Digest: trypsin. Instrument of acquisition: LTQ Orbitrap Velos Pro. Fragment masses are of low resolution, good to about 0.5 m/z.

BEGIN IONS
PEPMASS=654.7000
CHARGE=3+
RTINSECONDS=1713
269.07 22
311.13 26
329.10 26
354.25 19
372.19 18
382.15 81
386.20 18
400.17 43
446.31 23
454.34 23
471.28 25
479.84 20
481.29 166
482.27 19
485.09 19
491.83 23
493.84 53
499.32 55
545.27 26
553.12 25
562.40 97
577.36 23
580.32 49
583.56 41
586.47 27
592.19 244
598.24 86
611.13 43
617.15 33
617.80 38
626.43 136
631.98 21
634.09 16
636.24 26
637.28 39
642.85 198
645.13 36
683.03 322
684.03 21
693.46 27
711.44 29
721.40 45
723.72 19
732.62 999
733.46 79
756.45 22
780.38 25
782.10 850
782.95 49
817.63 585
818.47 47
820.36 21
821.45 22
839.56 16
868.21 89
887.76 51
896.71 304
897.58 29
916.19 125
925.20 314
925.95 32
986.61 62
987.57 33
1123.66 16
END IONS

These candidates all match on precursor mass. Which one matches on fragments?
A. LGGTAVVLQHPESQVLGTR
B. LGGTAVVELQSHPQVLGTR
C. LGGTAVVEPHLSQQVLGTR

(A)
Per candidate, the matched b and y ions number 21 for A, 16 for B and 15 for C.

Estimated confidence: 99%
Fragment annotation:
- b4-H2O, 311.13
- b4, 329.10
- b5-H2O, 382.15
- b5, 400.17
- y4, 446.31
- b6-H2O, 481.29
- b6-H2O isotope, 482.27
- y9²⁺, 493.84
- b6, 499.32
- y5, 545.27
- y10²⁺, 562.40
- b7-H2O, 580.32
- y17-H2O³⁺, 592.19
- b7 or y17³⁺, 598.24
- y11²⁺, 626.43
- y12²⁺, 683.03
- b8-H2O, 693.46
- b8, 711.44
- y13²⁺, 732.62
- y14²⁺, 782.10
- y15²⁺, 817.63
- b9, 839.56
- y16²⁺, 868.21
- y17²⁺, 896.71
- y18-H2O²⁺, 916.19
- y18²⁺, 925.20
- y9, 986.61
- y9 isotope, 987.57
- y10, 1123.66